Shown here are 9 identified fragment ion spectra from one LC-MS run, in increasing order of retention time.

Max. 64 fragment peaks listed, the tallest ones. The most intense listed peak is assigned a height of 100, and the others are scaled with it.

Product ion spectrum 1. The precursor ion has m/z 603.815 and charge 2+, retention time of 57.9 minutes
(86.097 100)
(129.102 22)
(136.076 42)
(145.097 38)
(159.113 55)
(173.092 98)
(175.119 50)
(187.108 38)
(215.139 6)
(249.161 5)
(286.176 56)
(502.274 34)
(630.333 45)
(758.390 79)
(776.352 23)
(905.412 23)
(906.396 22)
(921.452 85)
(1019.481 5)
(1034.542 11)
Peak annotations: 86.10 = imm. L/I; 173.09 = b2; 921.45 = y7; 758.39 = y6; 286.18 = b3; 175.12 = y1; 630.33 = y5; 136.08 = imm. Y; 145.10 = a2; 502.27 = y4; 1034.54 = y8
Candidate: TALYQQAQQR
Confidence: very high, 99%
Runners-up: none in contention
Bonds covered: 6 of 9 | Protein: Dipeptide ABC transporter-periplasmic binding protein (dppA-II, Q88PG6)

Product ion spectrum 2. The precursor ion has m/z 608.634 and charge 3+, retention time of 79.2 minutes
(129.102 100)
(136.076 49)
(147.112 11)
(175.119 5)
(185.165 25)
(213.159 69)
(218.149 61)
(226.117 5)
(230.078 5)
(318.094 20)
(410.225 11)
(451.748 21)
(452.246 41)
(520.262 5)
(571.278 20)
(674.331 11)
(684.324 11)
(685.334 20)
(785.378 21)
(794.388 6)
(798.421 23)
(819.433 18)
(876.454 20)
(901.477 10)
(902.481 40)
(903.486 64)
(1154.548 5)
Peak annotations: 129.10 = y1-H2O; 218.15 = y2; 136.08 = imm. Y; 785.38 = b7; 571.28 = b5; 876.45 = y8; 819.43 = y7; 147.11 = y1; 410.23 = y7²⁺; 226.12 = b2-NH3; 520.26 = y9²⁺; 1154.55 = y10
Candidate: NKDNVVDYGPNFKDAK
Confidence: high, 90%
Runners-up: none in contention
Bonds covered: 7 of 15 | Protein: Choline / betaine / carnitine ABC transporter-substrate binding protein BetX (betX, Q88M34)

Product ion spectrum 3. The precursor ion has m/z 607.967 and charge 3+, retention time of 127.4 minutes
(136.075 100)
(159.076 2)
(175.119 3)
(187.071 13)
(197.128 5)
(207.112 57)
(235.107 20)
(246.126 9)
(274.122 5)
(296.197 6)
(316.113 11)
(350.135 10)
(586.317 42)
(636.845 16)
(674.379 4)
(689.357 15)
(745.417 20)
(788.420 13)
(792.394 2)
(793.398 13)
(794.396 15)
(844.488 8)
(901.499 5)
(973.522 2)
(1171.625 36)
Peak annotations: 136.08 = imm. Y; 207.11 = a2; 586.32 = y10²⁺; 1171.63 = y10; 745.42 = y6; 235.11 = b2; 636.85 = y11²⁺; 794.40 = y14²⁺; 187.07 = int. AD; 316.11 = int. DAE; 350.14 = b3; 844.49 = y7; 674.38 = y5; 175.12 = y1; 973.52 = y8; 159.08 = int. AD-CO
Candidate: YADAETPTEVAEELKR
Confidence: very high, 99%
Runners-up: none in contention
Bonds covered: 9 of 15 | Protein: Pyridoxine 5'-phosphate synthase (pdxJ, Q88MY2)

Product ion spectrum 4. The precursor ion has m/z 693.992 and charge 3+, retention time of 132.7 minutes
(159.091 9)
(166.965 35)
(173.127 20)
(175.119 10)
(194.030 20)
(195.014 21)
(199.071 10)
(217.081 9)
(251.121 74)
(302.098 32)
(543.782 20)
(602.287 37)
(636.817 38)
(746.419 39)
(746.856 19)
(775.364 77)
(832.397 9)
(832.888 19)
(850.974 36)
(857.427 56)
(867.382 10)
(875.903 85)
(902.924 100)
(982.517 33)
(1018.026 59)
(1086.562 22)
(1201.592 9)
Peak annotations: 875.90 = y16²⁺; 775.36 = y14²⁺; 636.82 = y11²⁺; 1086.56 = y9; 543.78 = y9²⁺; 746.86 = y13²⁺; 175.12 = y1; 867.38 = y16-NH3²⁺; 199.07 = b2-H2O; 217.08 = b2; 1201.59 = y10; 832.40 = y15²⁺
Candidate: ESISNGGYADGSLDKFYTR
Confidence: very high, 99%
Runners-up: none in contention
Bonds covered: 9 of 18 | Protein: Helicase HerA central domain-containing protein (PP_4448, Q88EL4)

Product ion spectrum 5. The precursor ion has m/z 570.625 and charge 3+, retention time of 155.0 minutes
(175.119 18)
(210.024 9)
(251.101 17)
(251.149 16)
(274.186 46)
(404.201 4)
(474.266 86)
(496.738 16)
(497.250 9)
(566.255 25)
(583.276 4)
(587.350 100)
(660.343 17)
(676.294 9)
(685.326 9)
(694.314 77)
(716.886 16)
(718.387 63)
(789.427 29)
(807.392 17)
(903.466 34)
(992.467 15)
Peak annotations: 587.35 = y5; 474.27 = y4; 694.31 = b6; 718.39 = y6; 274.19 = y2; 903.47 = y8; 789.43 = y7; 566.26 = b5; 175.12 = y1; 807.39 = b7; 496.74 = b9²⁺; 251.15 = b2; 992.47 = b9; 676.29 = b6-H2O; 404.20 = b7²⁺
Candidate: HLEGEQLNAMIAEVR
Confidence: very high, 99%
Runners-up: none in contention
Bonds covered: 10 of 14 | Protein: N-carbamoyl-beta-alanine amidohydrolase/allantoine amidohydrolase 2 (hyuC, Q88FQ3)

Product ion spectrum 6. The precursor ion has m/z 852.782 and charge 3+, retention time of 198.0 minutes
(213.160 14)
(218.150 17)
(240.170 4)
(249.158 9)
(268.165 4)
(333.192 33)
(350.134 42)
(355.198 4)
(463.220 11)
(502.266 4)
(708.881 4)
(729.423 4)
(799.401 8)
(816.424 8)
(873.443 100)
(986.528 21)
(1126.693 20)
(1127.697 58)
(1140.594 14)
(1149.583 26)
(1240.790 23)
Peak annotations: 873.44 = y9; 1149.58 = y11; 986.53 = y10; 218.15 = y2; 1140.59 = b11; 213.16 = b2; 816.42 = y8; 799.40 = y8-NH3; 268.17 = int. PGI; 708.88 = y14²⁺
Candidate: VLEPGMALTVEPGIYIGADNQAVAK
Confidence: high, 90%
Runners-up: none in contention
Bonds covered: 7 of 24 | Protein: Xaa-Pro aminopeptidase (pepP, Q88CI1)

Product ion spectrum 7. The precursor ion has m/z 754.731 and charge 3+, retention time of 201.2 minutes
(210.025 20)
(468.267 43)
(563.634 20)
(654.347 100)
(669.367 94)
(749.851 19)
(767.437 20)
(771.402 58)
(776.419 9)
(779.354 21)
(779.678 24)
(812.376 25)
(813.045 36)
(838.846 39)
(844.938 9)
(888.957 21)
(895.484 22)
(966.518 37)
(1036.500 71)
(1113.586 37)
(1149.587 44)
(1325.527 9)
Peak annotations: 654.35 = y5; 1036.50 = b11; 1149.59 = b12; 468.27 = y4; 966.52 = y8; 1113.59 = y9; 895.48 = y7; 888.96 = y16²⁺; 767.44 = y6; 776.42 = y14-NH3²⁺
Candidate: VTDAVHAEGGVIFAQLWHVGR
Confidence: high, 90%
Runners-up: none in contention
Bonds covered: 8 of 20 | Protein: NADH-dependent flavin oxidoreductase, Oye family (PP_2486, Q88K07)

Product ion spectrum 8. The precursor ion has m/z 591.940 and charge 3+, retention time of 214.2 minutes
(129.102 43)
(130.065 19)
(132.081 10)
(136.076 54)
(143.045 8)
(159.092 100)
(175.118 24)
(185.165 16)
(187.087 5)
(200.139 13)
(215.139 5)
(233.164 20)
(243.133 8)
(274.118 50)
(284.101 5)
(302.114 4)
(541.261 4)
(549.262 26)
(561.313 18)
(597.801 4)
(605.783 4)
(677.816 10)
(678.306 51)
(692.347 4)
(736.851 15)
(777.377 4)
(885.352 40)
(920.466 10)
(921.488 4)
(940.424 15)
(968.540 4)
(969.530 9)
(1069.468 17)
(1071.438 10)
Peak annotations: 159.09 = imm. W; 136.08 = imm. Y; 678.31 = y5; 274.12 = a2; 549.26 = y4; 175.12 = y1; 1069.47 = y8; 736.85 = y12²⁺; 940.42 = y7; 200.14 = int. AK; 284.10 = b2-H2O; 302.11 = b2; 777.38 = y6
Candidate: DWGFAKEYVEGMWR
Confidence: very high, 99%
Runners-up: none in contention
Bonds covered: 7 of 13 | Protein: GDP-mannose 4,6-dehydratase (gmd, Q88LX8)

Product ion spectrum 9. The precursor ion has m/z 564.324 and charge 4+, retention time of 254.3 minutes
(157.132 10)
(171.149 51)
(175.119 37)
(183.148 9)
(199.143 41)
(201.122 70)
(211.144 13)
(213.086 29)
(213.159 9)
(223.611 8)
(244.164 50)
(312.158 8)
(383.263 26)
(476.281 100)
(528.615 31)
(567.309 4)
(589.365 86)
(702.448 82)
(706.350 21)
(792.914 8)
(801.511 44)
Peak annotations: 476.28 = y4; 589.37 = y5; 702.45 = y6; 201.12 = int. LS; 171.15 = a2; 801.51 = y7; 199.14 = b2; 175.12 = y1; 213.09 = int. PD; 383.26 = b4; 213.16 = int. VL
Candidate: VVLAPATAGFSPDVQVLLSITR
Confidence: high, 90%
Runners-up: none in contention
Bonds covered: 7 of 21 | Protein: ABC-type transport auxiliary lipoprotein component domain-containing protein (PP_4911, Q88DB6)

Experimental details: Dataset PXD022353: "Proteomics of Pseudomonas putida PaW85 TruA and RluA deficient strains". Source organism: Pseudomonas putida KT2440. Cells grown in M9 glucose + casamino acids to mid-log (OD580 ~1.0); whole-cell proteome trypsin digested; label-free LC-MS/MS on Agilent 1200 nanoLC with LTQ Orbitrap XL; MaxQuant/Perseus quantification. Sample details: strain: PaW85 (KT2440 isogenic); material: whole cells; genotype: wild type; medium: M9 glucose + casamino acids; time: mid-log phase. The proteins were cleaved with trypsin. Analysis was carried out on LTQ Orbitrap XL.